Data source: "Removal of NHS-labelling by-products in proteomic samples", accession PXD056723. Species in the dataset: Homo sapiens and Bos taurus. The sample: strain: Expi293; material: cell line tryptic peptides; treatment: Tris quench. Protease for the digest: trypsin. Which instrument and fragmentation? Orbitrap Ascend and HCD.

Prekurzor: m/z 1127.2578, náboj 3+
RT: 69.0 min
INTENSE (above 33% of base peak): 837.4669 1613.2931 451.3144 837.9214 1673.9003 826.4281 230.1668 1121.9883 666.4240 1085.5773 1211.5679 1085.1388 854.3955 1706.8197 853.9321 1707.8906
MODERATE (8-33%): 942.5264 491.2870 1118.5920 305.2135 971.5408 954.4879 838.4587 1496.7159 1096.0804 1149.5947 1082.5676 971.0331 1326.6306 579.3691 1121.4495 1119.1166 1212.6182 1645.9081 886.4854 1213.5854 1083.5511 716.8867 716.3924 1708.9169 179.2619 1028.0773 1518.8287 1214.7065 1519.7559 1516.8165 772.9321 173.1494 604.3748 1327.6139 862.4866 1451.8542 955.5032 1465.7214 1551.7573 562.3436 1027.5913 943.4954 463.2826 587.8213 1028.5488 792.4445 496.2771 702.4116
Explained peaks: y1 = 451.3144 | y2 = 579.3691 | y4 = 826.4281 | y5 = 954.4879 | y6 = 1082.5676 | y7 = 1211.5679 | y8 = 1326.6306 | y10 = 1496.7159 | y12 = 1706.8197 | y12 2+ = 853.9321 | b1 = 491.2870 | b2 = 604.3748 | b4 = 792.4445 | b7 2+ = 587.8213 | b10 2+ = 716.3924 | b11 2+ = 772.9321 | b12 = 1673.9003 | b12 2+ = 837.4669 | b14 2+ = 942.5264 | b15 2+ = 971.0331 | b16 2+ = 1027.5913 | b18 2+ = 1149.5947 | y2-NH3 = 562.3436 | a12 = 1645.9081 | intact tag = 305.2135 | b15 2+ M+1 = 971.5408
Proposed peptide: (tmtpro)-WLSTRPEVASIEPLGLDEQQC(cam)SQK(tmtpro)
Certainty: very high, 99%
Other possibilities: none
Precursor error: -6.6 ppm; Explained intensity: 46%; Backbone bonds with an ion: 16 of 23; Neutral mass: 3378.752 Da